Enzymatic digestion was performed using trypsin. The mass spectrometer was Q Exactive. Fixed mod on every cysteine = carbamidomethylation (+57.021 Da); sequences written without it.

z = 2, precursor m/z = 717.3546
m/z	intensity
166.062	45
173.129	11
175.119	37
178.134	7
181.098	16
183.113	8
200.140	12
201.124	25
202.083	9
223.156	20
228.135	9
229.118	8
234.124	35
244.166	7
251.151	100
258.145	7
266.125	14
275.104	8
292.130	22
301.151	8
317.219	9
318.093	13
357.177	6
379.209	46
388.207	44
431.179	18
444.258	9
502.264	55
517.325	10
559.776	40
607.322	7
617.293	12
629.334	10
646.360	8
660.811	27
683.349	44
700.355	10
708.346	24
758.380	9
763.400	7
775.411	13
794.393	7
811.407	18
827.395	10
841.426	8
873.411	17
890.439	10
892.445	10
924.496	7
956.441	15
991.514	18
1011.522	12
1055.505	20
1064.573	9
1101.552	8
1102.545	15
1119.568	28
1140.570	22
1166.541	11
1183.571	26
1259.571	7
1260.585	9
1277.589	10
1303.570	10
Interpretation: LHQVEYAM(+15.99)EAVK
Est. probability: 0.45
Other possibilities: IHQVEYAM(+15.99)EAVK (0.45)
The I/L forms fit the peaks equally well.
Neutral mass: 1432.695 Da
Assignments under the best match:
ion	m/z
a2	223.156
b2	251.151
y3	317.219
int. QVE	357.177
b3	379.209
b5	607.322
y11^2+	660.811
y7-64	763.400
y7	827.395
b7	841.426
y8-64	892.445
y8	956.441
y9-64	991.514
y9	1055.505
y10-64	1119.568
y10-17	1166.541
y10	1183.571